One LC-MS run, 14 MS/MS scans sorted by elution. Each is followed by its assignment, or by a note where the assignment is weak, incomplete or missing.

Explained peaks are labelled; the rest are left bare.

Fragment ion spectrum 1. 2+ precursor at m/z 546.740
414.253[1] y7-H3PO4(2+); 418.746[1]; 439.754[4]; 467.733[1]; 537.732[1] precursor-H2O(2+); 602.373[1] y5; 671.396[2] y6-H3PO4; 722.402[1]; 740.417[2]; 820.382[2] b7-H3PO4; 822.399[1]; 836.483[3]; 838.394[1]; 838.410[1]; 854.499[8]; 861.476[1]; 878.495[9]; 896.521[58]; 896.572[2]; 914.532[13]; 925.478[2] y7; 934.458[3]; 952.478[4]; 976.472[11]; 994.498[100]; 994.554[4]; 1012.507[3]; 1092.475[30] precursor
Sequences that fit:
- S(+79.97)RS(+79.97)ASLRR (moderate, 80%)
- S(+79.97)RSAS(+79.97)LRR (very weak, 10%)
Localization is not certain.

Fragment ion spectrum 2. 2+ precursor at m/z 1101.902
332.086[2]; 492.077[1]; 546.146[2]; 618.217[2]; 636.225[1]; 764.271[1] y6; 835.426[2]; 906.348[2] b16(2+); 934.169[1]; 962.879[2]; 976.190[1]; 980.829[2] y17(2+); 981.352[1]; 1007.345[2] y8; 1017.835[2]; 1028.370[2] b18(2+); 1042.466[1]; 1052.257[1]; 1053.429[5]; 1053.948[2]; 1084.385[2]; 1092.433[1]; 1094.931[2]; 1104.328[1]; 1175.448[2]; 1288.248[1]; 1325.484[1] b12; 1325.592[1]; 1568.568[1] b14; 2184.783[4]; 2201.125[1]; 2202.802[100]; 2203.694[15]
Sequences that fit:
- LEGDRSEGS(+79.97)GQENENEDEE (weak, 50%)
- LEGDRS(+79.97)EGSGQENENEDEE (weak, 40%)
Localization is not certain.

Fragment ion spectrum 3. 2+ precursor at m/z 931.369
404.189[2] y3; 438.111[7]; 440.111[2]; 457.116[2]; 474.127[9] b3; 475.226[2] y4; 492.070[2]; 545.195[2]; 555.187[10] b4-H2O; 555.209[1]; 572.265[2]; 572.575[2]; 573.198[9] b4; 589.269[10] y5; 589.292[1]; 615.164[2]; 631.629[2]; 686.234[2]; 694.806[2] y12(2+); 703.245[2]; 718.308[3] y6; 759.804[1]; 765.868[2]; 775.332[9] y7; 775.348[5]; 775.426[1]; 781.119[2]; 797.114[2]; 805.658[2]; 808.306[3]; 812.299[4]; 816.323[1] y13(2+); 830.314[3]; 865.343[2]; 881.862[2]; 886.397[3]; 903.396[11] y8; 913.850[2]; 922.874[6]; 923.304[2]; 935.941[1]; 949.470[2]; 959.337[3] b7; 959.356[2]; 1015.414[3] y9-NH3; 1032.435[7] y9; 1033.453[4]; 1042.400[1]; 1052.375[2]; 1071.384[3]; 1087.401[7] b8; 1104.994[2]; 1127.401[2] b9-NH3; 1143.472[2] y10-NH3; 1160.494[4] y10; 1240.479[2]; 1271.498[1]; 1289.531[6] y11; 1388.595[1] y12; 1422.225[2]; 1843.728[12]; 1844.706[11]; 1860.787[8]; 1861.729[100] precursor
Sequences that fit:
- ETY(+79.97)VEQEQGENANDR (very strong, 99%)

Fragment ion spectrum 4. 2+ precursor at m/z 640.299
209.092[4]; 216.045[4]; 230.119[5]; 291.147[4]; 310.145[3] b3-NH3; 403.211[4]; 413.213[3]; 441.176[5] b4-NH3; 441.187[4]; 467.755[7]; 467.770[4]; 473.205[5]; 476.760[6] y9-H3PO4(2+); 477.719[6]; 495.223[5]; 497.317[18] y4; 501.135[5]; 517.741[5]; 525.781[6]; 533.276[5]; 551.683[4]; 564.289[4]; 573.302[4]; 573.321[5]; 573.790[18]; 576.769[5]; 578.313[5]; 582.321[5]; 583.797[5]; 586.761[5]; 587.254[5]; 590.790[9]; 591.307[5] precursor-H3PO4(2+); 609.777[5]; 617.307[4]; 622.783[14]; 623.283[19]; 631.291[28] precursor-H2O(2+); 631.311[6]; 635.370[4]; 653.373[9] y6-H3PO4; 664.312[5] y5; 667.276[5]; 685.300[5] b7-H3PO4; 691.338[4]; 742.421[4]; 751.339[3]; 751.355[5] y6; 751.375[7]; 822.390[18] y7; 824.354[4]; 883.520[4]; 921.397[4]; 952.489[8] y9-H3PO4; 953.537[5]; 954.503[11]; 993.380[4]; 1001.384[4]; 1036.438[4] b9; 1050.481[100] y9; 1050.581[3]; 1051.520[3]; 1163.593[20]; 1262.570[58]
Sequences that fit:
- QTPMASS(+79.97)PRPK (very strong, 98%)

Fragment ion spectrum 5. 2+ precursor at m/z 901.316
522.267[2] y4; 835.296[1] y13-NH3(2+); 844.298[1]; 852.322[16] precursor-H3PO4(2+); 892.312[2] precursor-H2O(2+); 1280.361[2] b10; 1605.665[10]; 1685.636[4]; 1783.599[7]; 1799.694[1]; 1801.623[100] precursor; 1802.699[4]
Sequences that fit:
- DY(+79.97)GHSSS(+79.97)RDDYPSR (very weak, 15%)
- DY(+79.97)GHS(+79.97)SSRDDYPSR (very weak, 10%)
- DY(+79.97)GHSS(+79.97)SRDDYPSR (very weak, 10%)
- DYGHS(+79.97)SS(+79.97)RDDYPSR (very weak, 5%)
Localization is not certain.

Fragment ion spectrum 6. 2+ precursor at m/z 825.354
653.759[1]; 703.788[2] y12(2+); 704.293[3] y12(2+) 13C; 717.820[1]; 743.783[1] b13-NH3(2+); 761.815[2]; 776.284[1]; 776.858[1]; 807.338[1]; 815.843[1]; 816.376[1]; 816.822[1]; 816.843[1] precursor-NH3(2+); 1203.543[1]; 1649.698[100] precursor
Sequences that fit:
- KDPETY(+79.97)EVDSGTTK (very weak, 20%)
- KDPETYEVDS(+79.97)GTTK (very weak, 15%)
- KDPET(+79.97)YEVDSGTTK (very weak, 10%)
- KDPETYEVDSGTT(+79.97)K (very weak, 5%)
Localization is not certain.

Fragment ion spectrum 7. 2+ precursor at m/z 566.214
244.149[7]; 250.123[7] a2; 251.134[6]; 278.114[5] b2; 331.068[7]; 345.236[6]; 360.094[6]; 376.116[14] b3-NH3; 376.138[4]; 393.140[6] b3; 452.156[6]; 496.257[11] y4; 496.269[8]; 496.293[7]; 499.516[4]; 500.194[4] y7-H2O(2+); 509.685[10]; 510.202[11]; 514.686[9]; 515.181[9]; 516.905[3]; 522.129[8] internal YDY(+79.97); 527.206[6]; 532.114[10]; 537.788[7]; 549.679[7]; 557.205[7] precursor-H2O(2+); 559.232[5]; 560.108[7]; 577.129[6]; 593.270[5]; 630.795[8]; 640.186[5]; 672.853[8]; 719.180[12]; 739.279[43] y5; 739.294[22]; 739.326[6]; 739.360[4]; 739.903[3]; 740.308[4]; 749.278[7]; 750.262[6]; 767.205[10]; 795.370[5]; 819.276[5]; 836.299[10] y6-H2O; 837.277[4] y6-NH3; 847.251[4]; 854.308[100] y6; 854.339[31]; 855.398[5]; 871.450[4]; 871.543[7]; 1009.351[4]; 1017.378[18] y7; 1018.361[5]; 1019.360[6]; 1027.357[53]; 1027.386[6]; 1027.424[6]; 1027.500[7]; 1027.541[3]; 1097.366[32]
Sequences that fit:
- NYDY(+79.97)YASR (strong, 85%)
- NYDYY(+79.97)ASR (very weak, 10%)
Localization is not certain.

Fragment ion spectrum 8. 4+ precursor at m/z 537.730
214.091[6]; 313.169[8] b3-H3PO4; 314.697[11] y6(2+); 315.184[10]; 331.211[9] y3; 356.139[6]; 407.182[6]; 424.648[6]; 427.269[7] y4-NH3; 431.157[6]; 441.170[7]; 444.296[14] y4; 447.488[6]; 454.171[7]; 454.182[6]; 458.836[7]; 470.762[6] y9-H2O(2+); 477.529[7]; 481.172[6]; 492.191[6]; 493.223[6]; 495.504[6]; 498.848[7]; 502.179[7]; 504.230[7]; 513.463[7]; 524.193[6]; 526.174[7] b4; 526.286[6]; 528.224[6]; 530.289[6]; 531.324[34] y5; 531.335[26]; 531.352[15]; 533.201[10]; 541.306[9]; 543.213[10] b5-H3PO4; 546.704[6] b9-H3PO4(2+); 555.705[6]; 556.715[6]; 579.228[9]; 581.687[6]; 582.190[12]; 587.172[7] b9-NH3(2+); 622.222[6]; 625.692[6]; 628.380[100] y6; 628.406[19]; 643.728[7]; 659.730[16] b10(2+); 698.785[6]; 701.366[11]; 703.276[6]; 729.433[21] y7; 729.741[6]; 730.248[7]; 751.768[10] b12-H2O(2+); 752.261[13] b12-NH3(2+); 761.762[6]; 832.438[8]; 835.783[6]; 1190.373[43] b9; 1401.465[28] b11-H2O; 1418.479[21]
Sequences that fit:
- RS(+79.97)SDDC(+57.02)HDHQTTPSLGVR (weak, 50%)
- RSS(+79.97)DDC(+57.02)HDHQTTPSLGVR (weak, 45%)
Localization is not certain.

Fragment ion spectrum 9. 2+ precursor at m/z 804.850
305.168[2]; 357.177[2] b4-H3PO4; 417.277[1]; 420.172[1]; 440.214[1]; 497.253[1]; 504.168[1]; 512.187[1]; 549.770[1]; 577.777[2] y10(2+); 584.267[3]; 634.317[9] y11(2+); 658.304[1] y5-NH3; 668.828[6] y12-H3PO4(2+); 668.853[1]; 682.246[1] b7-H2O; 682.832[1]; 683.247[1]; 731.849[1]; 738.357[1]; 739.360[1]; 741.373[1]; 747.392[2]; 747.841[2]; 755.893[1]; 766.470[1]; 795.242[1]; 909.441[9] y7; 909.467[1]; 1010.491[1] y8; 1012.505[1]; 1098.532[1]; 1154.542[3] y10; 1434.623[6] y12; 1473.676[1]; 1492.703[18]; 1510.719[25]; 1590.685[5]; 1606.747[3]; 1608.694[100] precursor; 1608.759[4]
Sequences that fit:
- SSS(+79.97)LGSTPHEELER (strong, 90%)

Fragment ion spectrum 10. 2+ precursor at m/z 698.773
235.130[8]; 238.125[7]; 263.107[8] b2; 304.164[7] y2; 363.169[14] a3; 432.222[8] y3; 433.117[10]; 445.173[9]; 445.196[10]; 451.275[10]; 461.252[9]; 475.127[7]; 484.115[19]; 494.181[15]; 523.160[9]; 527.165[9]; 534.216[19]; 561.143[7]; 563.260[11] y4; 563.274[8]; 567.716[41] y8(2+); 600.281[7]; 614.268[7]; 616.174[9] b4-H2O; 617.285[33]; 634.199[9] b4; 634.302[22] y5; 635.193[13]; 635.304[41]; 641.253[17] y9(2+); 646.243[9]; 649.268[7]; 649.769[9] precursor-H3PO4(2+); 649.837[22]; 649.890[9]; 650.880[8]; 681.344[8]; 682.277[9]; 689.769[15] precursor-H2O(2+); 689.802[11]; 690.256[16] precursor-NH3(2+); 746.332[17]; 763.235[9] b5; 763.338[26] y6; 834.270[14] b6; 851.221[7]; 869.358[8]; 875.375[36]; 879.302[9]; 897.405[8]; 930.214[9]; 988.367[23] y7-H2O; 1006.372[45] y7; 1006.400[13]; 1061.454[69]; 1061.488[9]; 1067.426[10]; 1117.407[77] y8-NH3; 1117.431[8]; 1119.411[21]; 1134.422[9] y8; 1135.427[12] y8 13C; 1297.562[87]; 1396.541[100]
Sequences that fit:
- DFQY(+79.97)EAMQER (very strong, 99%)

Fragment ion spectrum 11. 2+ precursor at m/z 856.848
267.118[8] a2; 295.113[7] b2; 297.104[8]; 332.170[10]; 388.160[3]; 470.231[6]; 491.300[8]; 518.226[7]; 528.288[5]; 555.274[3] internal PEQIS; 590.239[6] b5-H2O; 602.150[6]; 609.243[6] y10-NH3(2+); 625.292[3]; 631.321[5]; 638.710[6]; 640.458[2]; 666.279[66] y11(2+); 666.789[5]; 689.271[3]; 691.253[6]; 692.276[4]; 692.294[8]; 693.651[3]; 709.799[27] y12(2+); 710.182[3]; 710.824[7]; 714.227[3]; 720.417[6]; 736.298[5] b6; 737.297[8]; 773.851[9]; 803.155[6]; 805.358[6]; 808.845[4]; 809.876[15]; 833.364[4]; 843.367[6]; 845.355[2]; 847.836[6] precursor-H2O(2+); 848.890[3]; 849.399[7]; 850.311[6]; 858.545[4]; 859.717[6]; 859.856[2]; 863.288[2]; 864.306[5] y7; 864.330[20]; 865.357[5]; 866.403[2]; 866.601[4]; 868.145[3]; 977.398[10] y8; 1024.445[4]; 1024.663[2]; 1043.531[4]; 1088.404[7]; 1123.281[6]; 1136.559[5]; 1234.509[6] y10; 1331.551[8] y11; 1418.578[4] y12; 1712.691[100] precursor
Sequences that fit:
- YMSPEQISSQDY(+79.97)GK (moderate, 65%)
- YMSPEQIS(+79.97)SQDYGK (very weak, 10%)
- YMSPEQISS(+79.97)QDYGK (very weak, 10%)
Localization is not certain.

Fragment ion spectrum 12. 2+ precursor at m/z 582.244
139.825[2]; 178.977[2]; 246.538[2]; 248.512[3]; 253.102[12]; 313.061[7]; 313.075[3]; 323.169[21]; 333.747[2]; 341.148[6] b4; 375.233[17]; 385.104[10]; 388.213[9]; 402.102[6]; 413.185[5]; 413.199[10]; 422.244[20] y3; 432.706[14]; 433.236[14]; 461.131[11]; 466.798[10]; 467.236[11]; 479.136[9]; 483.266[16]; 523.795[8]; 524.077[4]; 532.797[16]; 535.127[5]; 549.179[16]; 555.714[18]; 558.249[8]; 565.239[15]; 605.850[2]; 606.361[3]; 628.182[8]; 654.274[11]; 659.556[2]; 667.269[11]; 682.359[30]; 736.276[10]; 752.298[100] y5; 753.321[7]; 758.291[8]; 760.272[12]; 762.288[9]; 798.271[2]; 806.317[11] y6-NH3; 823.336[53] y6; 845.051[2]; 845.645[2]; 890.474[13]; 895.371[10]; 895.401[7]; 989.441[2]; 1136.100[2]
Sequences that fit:
- (-17.03)-QASAASY(+79.97)FQK (moderate, 75%)

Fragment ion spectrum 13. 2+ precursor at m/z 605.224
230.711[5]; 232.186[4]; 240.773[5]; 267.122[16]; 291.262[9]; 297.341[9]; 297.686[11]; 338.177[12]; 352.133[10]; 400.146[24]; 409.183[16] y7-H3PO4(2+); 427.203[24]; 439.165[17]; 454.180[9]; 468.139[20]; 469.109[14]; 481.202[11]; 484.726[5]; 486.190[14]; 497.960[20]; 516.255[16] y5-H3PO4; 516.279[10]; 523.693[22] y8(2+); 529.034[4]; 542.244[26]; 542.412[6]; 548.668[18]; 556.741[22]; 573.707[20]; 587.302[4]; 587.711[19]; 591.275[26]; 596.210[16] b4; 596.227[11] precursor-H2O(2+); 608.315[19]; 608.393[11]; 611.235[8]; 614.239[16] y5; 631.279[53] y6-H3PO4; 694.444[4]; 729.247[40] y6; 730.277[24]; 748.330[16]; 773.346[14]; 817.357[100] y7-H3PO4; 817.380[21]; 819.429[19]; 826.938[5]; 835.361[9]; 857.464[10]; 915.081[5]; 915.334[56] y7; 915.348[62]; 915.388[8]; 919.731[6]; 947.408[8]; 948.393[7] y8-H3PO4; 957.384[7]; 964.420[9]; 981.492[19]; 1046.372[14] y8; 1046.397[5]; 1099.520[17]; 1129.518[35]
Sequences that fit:
- YMWDSQS(+79.97)GR (moderate, 75%)
- YMWDS(+79.97)QSGR (very weak, 20%)
Localization is not certain.

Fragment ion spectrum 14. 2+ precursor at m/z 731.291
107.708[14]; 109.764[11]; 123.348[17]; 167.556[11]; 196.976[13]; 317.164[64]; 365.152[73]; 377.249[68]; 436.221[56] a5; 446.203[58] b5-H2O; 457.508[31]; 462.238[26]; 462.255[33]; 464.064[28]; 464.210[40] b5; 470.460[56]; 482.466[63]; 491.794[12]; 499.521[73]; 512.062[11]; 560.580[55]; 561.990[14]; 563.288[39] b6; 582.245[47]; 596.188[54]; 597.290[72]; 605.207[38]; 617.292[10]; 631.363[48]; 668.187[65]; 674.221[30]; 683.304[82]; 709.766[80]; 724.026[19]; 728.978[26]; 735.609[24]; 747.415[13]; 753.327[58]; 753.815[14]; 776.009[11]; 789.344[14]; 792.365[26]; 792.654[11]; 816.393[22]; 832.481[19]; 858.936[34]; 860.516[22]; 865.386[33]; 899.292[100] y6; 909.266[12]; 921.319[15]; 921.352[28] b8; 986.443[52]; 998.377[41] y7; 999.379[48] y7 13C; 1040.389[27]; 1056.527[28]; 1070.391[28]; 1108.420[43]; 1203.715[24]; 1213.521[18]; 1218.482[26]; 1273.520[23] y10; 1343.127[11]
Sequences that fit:
- TSGAFVY(+79.97)DC(+57.02)SKF (strong, 90%)

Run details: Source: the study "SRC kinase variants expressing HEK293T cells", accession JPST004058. Organism: Homo sapiens. Experimental condition: strain: HEK293T; material: cell lysate; extract: TiO2 phosphopeptide enrichment. Enzyme used for proteolysis: trypsin.